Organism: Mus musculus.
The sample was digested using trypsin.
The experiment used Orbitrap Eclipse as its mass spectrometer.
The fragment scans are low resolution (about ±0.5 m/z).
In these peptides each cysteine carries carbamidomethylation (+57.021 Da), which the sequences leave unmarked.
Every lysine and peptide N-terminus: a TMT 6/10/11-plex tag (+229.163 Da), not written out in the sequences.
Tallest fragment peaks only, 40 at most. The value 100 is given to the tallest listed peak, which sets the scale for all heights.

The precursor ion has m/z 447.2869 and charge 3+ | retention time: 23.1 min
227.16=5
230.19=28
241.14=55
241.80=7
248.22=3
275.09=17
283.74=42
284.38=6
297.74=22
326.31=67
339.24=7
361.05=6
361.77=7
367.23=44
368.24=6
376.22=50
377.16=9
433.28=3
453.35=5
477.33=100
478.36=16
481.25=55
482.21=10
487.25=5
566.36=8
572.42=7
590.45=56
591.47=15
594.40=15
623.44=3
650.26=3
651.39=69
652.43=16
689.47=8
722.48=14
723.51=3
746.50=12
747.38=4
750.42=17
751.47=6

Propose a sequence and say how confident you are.
HNLGVLTK
Match confidence: confident

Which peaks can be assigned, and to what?
477.33 = y2; 651.39 = b4; 326.31 = b4^2+; 590.45 = y3; 481.25 = b2; 241.14 = b2^2+; 376.22 = y1; 367.23 = b1; 297.74 = b3^2+; 750.42 = b5; 652.43 = b4 13C; 478.36 = y2 13C; 594.40 = b3; 591.47 = y3 13C; 746.50 = y5; 482.21 = b2 13C; 377.16 = y1 13C; 566.36 = a3; 689.47 = y4; 339.24 = a1; 572.42 = y3-H2O; 751.47 = b5 13C; 368.24 = b1 13C; 487.25 = y7^2+; 453.35 = a2; 747.38 = y5 13C

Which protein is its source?
H-2 class II histocompatibility antigen, A-B alpha chain (H2-Aa, P14434), residues 95 to 102.